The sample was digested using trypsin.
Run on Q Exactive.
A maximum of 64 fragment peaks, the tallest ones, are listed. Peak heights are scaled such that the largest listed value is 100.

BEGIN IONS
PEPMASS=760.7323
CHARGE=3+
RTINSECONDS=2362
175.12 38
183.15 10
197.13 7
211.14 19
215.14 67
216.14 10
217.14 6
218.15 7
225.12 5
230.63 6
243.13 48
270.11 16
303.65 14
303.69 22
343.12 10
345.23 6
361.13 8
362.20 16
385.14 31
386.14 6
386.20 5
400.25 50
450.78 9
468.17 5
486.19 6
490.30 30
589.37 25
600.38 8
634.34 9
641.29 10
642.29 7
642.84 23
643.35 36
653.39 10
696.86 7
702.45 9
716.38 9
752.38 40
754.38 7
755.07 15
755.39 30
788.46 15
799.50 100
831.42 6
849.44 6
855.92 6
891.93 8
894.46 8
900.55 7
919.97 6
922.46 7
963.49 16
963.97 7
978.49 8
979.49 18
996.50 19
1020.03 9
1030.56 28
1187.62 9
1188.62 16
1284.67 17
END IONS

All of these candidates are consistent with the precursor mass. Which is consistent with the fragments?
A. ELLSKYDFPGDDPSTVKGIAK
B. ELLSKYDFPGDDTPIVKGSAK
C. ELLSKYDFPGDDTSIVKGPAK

The answer is B, ELLSKYDFPGDDTPIVKGSAK.

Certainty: very high
Labelled peaks: 183.15 int PI-CO, 211.14 int PI, 215.14 a2+, 216.14 int SK, 218.15 y2+, 225.12 b2-H2O+, 243.13 b2+, 270.11 int PGD, 362.20 y4+, 385.14 int PGDD, 400.25 y8++, 450.78 y9++, 490.30 y5+, 589.37 y6+, 642.84 y13++, 643.35 y13++ 13C, 702.45 y7+, 716.38 y14++, 755.07 p-NH3+++, 799.50 y8+, 831.42 b7-H2O+, 849.44 b7+, 900.55 y9+, 978.49 b8-H2O+, 979.49 b8-NH3+, 996.50 b8+, 1187.62 y12+, 1284.67 y13+